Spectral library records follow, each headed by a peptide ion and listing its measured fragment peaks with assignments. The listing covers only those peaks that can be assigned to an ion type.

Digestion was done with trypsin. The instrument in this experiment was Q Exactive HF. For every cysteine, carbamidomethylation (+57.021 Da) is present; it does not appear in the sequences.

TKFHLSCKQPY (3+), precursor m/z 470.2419
101.072 17 (imm Q)
110.072 30 (imm H)
120.081 14 (imm F)
133.043 5 (imm C(cam))
136.076 25 (imm Y)
182.082 16 (y1)
212.140 7 (b2-H2O)
230.151 11 (b2)
279.134 100 (y2)
359.209 5 (b3-H2O)
376.167 6 (SCK internal)
377.224 5 (b3)
389.185 6 (y3-H2O)
398.220 10 (FHL internal)
413.231 4 (KFH internal)
417.192 8 (CKQ internal)
486.283 7 (a4)
501.767 4 (b8^2+)
504.224 17 (SCKQ internal)
514.279 17 (b4)
557.287 5 (b9-NH3^2+)
565.795 5 (b9^2+)
590.281 4 (y9^2+)
765.328 4 (y6-NH3)
782.350 4 (y6)
Posterior probability: 99%

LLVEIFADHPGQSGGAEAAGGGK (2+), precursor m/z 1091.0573
199.181 22 (a2)
204.135 14 (y2)
213.160 5 (LV internal)
227.176 50 (b2)
229.118 15 (VE internal)
261.157 23 (y3)
283.141 6 (PGQ internal)
318.178 50 (y4)
326.244 22 (b3)
342.203 22 (LVE internal)
389.215 36 (y5)
427.292 9 (a4)
455.287 54 (b4)
460.253 27 (y6)
540.376 8 (a5)
568.373 17 (b5)
572.275 4 (y14^2+)
589.296 11 (y7)
640.804 6 (y15^2+)
660.333 5 (y8)
715.440 6 (b6)
717.355 6 (y9)
733.842 5 (y17^2+)
774.375 10 (y10)
786.477 5 (b7)
807.367 12 (y18^2+)
861.410 16 (y11)
863.910 9 (y19^2+)
864.413 12 (y19^2+ M+1)
901.507 8 (b8)
928.433 8 (y20^2+)
977.967 11 (y21^2+)
1010.567 13 (a9)
1038.562 26 (b9)
1046.490 14 (y13)
1082.057 11 (p-H2O^2+)
1082.544 13 (p-NH3^2+)
1125.530 7 (y14-H2O)
1143.541 100 (y14)
1262.588 9 (y15-H2O)
1280.601 21 (y15)
1320.706 7 (b12)
1395.622 19 (y16)
1466.661 24 (y17)
1613.735 24 (y18)
1614.734 29 (y18 M+1)
1721.850 11 (b17)
1792.877 8 (b18)
1855.855 5 (y20)
1856.872 7 (y20 M+1)
1863.918 9 (b19)
Posterior probability: 99%

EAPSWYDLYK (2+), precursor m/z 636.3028
102.056 28 (a1)
129.103 59 (y1-H2O)
130.087 37 (y1-NH3)
136.076 61 (imm Y)
141.102 10 (AP-CO internal)
147.113 73 (y1)
157.098 78 (PS-CO internal)
159.092 100 (imm W)
167.082 13 (PS-H2O internal)
169.098 12 (AP internal)
173.093 94 (a2)
183.077 27 (b2-H2O)
185.092 66 (PS internal)
201.088 28 (b2)
201.124 18 (DL-CO internal)
229.119 7 (DL internal)
246.124 8 (SW-CO internal)
274.120 18 (SW internal)
279.097 9 (YD internal)
280.130 9 (b3-H2O)
292.167 10 (y2-H2O)
310.177 49 (y2)
353.162 18 (PSW-H2O internal)
371.172 14 (PSW internal)
392.183 22 (YDL internal)
423.262 34 (y3)
465.177 16 (WYD internal)
527.252 7 (y8-H2O^2+)
536.262 52 (y8^2+)
538.289 34 (y4)
552.209 16 (SWYD internal)
649.262 27 (PSWYD internal)
701.352 57 (y5)
762.347 10 (PSWYDL internal)
887.432 61 (y6)
956.457 9 (y7-H2O)
974.464 92 (y7)
1071.514 23 (y8)
Posterior probability: 99%

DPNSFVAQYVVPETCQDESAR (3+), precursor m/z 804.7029
171.113 3 (VA internal)
175.120 12 (y1)
199.108 17 (PE-CO internal)
200.103 7 (AQ internal)
212.104 7 (PN internal)
213.088 4 (b2)
227.103 23 (PE internal)
235.144 6 (YV-CO internal)
246.156 3 (y2)
263.140 4 (YV internal)
299.136 6 (a3)
299.172 8 (VAQ internal)
328.150 7 (PET internal)
333.188 8 (y3)
396.153 4 (b4-H2O)
414.160 5 (b4)
446.202 6 (PNSF internal)
462.232 19 (y4)
543.221 9 (b5-H2O)
545.276 6 (PNSFV internal)
561.229 8 (b5)
577.259 8 (y5)
587.746 9 (y10-H2O^2+)
588.244 11 (y10-H2O^2+ M+1)
596.750 34 (y10^2+)
597.251 38 (y10^2+ M+1)
646.289 3 (y11^2+)
646.787 3 (y11^2+ M+1)
660.300 23 (b6)
705.318 9 (y6)
842.377 5 (b8-NH3)
859.396 31 (b8)
865.348 12 (y7)
966.396 28 (y8)
1004.455 3 (b9-H2O)
1005.439 4 (b9-NH3)
1022.463 24 (b9)
1095.438 10 (y9)
1096.440 12 (y9 M+1)
1104.512 3 (b10-NH3)
1121.533 7 (b10)
1122.531 9 (b10 M+1)
1174.476 4 (y10-H2O)
1175.476 6 (y10-NH3)
1192.492 93 (y10)
1193.495 100 (y10 M+1)
1291.566 9 (y11)
1292.566 11 (y11 M+1)
Posterior probability: 99%

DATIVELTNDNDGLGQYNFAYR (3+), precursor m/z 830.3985
175.119 37 (y1)
185.165 7 (IV-CO internal)
186.088 15 (GQ internal)
187.072 32 (b2)
187.144 19 (TI-CO internal)
197.128 8 (TI-H2O internal)
201.124 13 (VE-CO internal)
213.160 10 (IV internal)
215.139 26 (TI internal)
216.098 8 (TN internal)
229.118 22 (VE internal)
230.078 13 (ND internal)
243.136 8 (EL internal)
260.123 7 (a3)
270.109 100 (b3-H2O)
278.114 7 (YN internal)
288.119 85 (b3)
321.157 6 (y2-NH3)
331.126 8 (TND internal)
338.183 31 (y2)
342.204 11 (IVE internal)
373.210 7 (a4)
383.193 63 (b4-H2O)
401.204 37 (b4)
409.220 39 (y3)
482.263 8 (b5-H2O)
500.275 13 (b5)
556.289 28 (y4)
670.331 40 (y5)
833.395 59 (y6)
961.455 21 (y7)
1001.451 14 (y8-NH3)
1002.450 17 (y8-NH3 M+1)
1018.476 97 (y8)
1131.556 8 (y9)
1188.585 17 (y10)
1303.606 7 (y11)
Posterior probability: 99%

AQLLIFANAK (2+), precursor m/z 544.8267
84.045 9 (imm Q-NH3)
84.081 5 (imm K-NH3)
86.097 94 (imm L/I)
101.071 5 (imm Q)
120.081 17 (imm F)
129.103 13 (y1-H2O)
130.086 4 (y1-NH3)
147.113 14 (y1)
172.108 8 (a2)
183.077 34 (b2-NH3)
199.180 10 (LL-CO internal)
200.103 100 (b2)
201.123 5 (y2-NH3)
218.149 8 (y2)
227.175 14 (LL internal)
313.187 32 (b3)
315.167 7 (y3-NH3)
332.194 16 (y3)
333.156 5 (FAN internal)
403.230 8 (y4)
533.271 5 (y5-NH3)
550.300 29 (y5)
663.381 31 (y6)
776.466 20 (y7)
889.554 24 (y8)
Posterior probability: 99%